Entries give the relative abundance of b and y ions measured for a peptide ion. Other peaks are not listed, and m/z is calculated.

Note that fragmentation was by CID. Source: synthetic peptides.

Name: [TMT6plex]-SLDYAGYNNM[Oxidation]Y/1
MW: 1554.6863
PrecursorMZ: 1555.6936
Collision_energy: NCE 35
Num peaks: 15
545.313 999 b3
557.202 10 y4
708.377 480 b4
720.266 10 y5
777.287 30 y6
779.414 809 b5
836.435 490 b6
848.324 30 y7
999.498 849 b7
1011.388 160 y8
1113.541 719 b8
1126.415 30 y9
1227.584 839 b9
1239.499 40 y10
1374.620 539 b10

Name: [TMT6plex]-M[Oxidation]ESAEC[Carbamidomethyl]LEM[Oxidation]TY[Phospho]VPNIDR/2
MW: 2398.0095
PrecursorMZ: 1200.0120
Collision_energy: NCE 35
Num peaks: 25
377.206 50 b1
403.230 50 y3
506.248 110 b2
529.239 70 y8^2+
593.280 50 b3
614.326 999 y5
664.317 80 b4
713.394 300 y6
793.360 220 b5
803.836 20 y12^2+
947.392 20 y15^2+
953.391 110 b6
956.424 160 y7
1057.471 160 y8
1066.475 170 b7
1333.549 60 y10
1342.553 40 b9
1443.600 20 b10
1446.633 60 y11
1606.664 90 y12
1686.630 50 b11
1735.707 20 y13
1785.698 140 b12
1806.744 20 y14
1893.776 20 y15

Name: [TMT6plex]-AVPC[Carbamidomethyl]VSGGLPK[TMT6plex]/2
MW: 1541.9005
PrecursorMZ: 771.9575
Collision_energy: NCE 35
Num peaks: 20
301.207 230 b1
376.276 40 y1
400.276 390 b2
473.328 480 y2
572.323 40 y9^2+
586.413 20 y3
621.858 20 y10^2+
643.434 50 y4
657.359 60 b4
700.456 90 y5
756.428 70 b5
787.488 150 y6
843.460 40 b6
886.556 40 y7
900.481 20 b7
957.503 80 b8
1046.587 30 y8
1070.587 270 b9
1143.639 999 y9
1242.708 70 y10

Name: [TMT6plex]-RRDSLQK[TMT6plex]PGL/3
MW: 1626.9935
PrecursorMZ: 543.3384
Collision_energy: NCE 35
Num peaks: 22
193.639 34 b1^2+
271.690 999 b2^2+
286.176 344 y3
329.203 620 b3^2+
372.719 172 b4^2+
386.271 344 b1
429.261 138 b5^2+
442.792 723 y6^2+
486.308 551 y7^2+
493.291 793 b6^2+
621.872 276 y9^2+
643.434 344 y4
657.399 103 b3
671.920 241 b7^2+
720.446 103 b8^2+
748.957 69 b9^2+
771.493 103 y5
857.515 34 b5
884.577 138 y6
971.609 999 y7
985.574 34 b6
1086.636 207 y8

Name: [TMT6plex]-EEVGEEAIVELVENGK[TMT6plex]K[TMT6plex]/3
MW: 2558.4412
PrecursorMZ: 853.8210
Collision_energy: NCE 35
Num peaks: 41
359.213 189 b1
367.270 27 y2^2+
376.276 230 y1
395.781 135 y3^2+
452.803 378 y4^2+
488.255 486 b2
517.324 149 y5^2+
566.858 162 y6^2+
587.324 364 b3
623.400 351 y7^2+
644.345 175 b4
687.922 135 y8^2+
733.534 122 y2
737.456 257 y9^2+
773.388 405 b5
790.555 446 y3
793.998 189 y10^2+
829.516 270 y11^2+
894.038 189 y12^2+
902.430 391 b6
904.598 500 y4
958.559 95 y13^2+
973.468 999 b7
987.070 500 y14^2+
1033.641 648 y5
1036.604 459 y15^2+
1086.552 580 b8
1092.594 486 b16^2+
1101.125 324 y16^2+
1132.709 432 y6
1185.620 230 b9
1245.793 189 y7
1314.663 283 b10
1374.836 175 y8
1427.747 95 b11
1473.904 95 y9
1526.815 67 b12
1586.988 13 y10
1655.858 67 b13
1658.025 40 y11
1769.901 13 b14

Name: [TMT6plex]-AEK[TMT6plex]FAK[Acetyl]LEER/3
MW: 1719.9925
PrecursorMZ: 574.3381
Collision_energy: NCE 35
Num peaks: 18
175.119 40 y1
301.207 20 b1
304.162 240 y2
394.258 30 b3^2+
430.250 30 b2
467.792 60 b4^2+
503.310 60 b5^2+
546.288 20 y4
588.363 350 b6^2+
644.905 310 b7^2+
646.382 70 y8^2+
709.426 999 b8^2+
710.904 150 y9^2+
716.394 20 y5
773.948 360 b9^2+
787.431 30 y6
934.499 20 y7
1005.613 10 b5